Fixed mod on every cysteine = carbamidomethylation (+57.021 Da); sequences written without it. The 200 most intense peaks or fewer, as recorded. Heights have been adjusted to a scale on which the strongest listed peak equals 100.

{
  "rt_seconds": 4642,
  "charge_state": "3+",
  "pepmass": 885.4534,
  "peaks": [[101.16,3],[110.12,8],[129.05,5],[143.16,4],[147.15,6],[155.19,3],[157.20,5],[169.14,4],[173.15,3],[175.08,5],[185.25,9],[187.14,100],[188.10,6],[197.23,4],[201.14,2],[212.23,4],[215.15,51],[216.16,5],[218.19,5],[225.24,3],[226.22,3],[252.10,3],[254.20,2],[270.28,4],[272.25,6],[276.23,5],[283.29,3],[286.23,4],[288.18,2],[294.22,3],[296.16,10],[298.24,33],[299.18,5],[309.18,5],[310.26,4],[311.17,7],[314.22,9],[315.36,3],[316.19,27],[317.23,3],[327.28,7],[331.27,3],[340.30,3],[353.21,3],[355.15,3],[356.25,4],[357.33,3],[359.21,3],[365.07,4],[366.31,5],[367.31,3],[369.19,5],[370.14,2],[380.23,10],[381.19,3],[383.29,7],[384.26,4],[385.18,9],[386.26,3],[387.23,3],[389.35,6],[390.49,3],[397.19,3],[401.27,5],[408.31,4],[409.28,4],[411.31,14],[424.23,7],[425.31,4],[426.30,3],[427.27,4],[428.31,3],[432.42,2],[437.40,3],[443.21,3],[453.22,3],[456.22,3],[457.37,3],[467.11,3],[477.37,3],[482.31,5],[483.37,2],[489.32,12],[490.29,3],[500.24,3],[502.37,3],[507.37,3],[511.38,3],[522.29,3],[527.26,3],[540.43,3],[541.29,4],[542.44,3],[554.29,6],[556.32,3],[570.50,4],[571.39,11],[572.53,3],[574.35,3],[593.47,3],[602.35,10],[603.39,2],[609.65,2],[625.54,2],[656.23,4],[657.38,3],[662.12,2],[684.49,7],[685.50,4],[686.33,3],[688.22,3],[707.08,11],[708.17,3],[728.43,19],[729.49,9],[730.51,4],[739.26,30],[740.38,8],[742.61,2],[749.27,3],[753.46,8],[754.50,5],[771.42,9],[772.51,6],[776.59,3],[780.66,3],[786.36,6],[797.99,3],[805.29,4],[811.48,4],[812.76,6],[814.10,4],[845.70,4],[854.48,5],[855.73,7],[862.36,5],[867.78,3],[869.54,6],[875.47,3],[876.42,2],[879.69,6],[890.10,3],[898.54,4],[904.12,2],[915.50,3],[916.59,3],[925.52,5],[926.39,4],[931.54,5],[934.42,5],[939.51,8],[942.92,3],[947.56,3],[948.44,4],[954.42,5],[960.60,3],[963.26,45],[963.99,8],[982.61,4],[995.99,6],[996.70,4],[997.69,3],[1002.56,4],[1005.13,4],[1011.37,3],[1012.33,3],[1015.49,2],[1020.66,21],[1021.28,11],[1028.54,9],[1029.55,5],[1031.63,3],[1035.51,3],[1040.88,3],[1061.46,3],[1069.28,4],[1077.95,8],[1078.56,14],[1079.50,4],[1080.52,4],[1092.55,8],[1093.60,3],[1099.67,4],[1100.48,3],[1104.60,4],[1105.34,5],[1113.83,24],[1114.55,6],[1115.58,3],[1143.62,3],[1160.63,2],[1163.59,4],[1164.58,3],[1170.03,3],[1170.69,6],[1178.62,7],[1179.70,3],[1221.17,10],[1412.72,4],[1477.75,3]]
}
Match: TLTIADN(deam)GVGMNRDEVIDHLGTIAK
Chance of being right: 85%
Other candidates: TLTIADNGVGMN(deam)RDEVIDHLGTIAK (prob. 10%)
Positional isomers that this scan does not fully resolve.
Modified residues: deamidation on N7; Molecular formula: C112H188N32O40S; Monoisotopic mass: 2653.3381 Da; Matched intensity: 37%; Cleavages seen: 14 of 24; Measured neutral mass: 2653.338 Da; Order taken from the database: T1-L2, G8-G10, M11-I17, G21-T22
Annotated peaks (best match):
147.15 y1
218.19 y2
331.27 y3
489.32 y5
602.35 y6
739.26 y7
854.48 y8
571.39 y15+++
963.26 y18++
1020.66 y19++
1077.95 y20++
1113.83 y21++
215.15 b2
316.19 b3
500.24 b5
314.22 y3-NH3
298.24 b3-H2O
411.31 b4-H2O
187.14 a2
288.18 a3
110.12 immonium H
490.29 y5 isotope
603.39 y6 isotope
740.38 y7 isotope

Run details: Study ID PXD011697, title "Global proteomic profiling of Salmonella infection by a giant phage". The sample: organism: Salmonella enterica serovar Typhimurium; material: cells; medium: M9CA medium with glucose. Digest: trypsin. Instrument used: Orbitrap Fusion Lumos. The fragment scans are low resolution (about ±0.5 m/z).